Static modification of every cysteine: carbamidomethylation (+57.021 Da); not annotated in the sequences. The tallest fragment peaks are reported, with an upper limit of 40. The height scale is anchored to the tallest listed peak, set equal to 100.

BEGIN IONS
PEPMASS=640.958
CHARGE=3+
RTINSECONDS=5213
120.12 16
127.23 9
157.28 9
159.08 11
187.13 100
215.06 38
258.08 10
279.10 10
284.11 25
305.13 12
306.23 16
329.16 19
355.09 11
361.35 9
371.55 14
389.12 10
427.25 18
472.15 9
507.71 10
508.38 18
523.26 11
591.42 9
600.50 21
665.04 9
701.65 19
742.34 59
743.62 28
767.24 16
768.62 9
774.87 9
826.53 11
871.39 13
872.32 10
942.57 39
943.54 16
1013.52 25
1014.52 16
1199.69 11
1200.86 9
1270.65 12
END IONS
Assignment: DVSAFMAWAAEPHMMAR (secure)
Elemental formula: C84H125N23O23S3; Explained intensity: 70%; Cleavages seen: 10 of 16; Measured neutral mass: 1919.852 Da
Marked peaks:
187.13  a2
742.34  y6
942.57  y8
215.06  b2
1013.52  y9
284.11  b3-H2O
600.50  y10^2
701.65  y12^2
508.38  y4
120.12  immonium F
943.54  y8 isotope
1014.52  y9 isotope
871.39  y7
1270.65  y11
159.08  immonium W
1199.69  y10
355.09  b4-H2O
507.71  y9^2
472.15  y8^2
157.28  y1-H2O
1200.86  y10 isotope
591.42  y10-H2O^2
774.87  y13^2

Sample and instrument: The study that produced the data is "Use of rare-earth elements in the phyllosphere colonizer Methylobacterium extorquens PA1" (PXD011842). The sample was obtained from Methylorubrum extorquens PA1. Protein digestion was performed with trypsin. MS/MS on Orbitrap Fusion, fragmentation by HCD. Fragments were measured at unit resolution, so match them within 0.5 m/z.